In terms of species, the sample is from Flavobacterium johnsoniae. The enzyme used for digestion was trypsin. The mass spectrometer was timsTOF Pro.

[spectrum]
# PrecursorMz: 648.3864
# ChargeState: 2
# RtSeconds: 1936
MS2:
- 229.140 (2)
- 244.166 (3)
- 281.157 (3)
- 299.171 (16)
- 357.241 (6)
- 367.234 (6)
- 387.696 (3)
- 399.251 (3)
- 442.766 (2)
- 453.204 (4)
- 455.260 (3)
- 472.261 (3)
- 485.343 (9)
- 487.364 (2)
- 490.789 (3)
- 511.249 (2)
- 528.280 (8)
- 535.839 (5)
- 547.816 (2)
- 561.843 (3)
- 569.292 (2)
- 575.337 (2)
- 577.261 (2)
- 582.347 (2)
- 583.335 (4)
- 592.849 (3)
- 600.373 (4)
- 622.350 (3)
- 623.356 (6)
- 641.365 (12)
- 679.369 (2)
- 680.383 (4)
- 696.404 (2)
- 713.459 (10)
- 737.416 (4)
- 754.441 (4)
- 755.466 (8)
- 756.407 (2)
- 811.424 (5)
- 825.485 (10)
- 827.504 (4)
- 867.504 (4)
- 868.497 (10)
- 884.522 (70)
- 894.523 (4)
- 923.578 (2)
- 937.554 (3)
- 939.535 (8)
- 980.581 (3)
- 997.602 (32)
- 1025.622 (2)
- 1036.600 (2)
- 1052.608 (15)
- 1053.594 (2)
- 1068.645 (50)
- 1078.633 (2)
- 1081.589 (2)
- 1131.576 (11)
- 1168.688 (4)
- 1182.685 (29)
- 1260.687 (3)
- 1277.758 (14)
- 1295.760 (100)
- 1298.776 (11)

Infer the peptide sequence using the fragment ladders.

The precursor sits at m/z 648.3864 with charge 2+, so the neutral mass is 1294.758 Da.

The y series is read from the C-terminus and starts from water plus a proton (19.018):
y2 244.166: +225.148 = a gap that may be K + P (this step gives no order)
y4 485.343: +241.177 = a gap that may be K + L/I (this step gives no order)
y5 600.373: +115.030 = D
y6 713.459: +113.086 = L/I
y7 827.504: +114.045 = N
y8 884.522: +57.018 = G
y9 997.602: +113.080 = L/I
y10 1068.645: +71.043 = A
y11 1182.685: +114.040 = N
Last y -> MH+ (whole peptide): 113.08 = L/I

The b series is read from the N-terminus and starts from a proton (1.007):
b? 299.171: +298.164 = a gap, not read here
b? 696.404: +397.233 = a gap, not read here
b? 811.424: +115.020 = D
b? 939.535: +128.111 = K
b? 1052.608: +113.073 = L/I
Gap from the last b ion to MH+ - H2O: 225.15 = a gap that may be K + P (this step gives no order)

What the steps support is LNALGNLDKL(225.148 Da); they leave the rest open. Any L could be I.

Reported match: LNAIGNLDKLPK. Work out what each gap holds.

225.148 Da is PK, whose residues add up to 225.148.
The peptide's calculated mass is 1294.761 Da.

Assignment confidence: high
Identified fragments:
* 244.17 = y2
* 281.16 = b3-H2O
* 299.17 = b3
* 442.77 = y8++
* 485.34 = y4
* 490.79 = y9-NH3++
* 575.34 = b11++
* 583.34 = y5-NH3
* 600.37 = y5
* 679.37 = b7-NH3
* 696.40 = b7
* 713.46 = y6
* 811.42 = b8
* 827.50 = y7
* 867.50 = y8-NH3
* 884.52 = y8
* 939.54 = b9
* 980.58 = y9-NH3
* 997.60 = y9
* 1052.61 = b10
* 1068.65 = y10
* 1182.69 = y11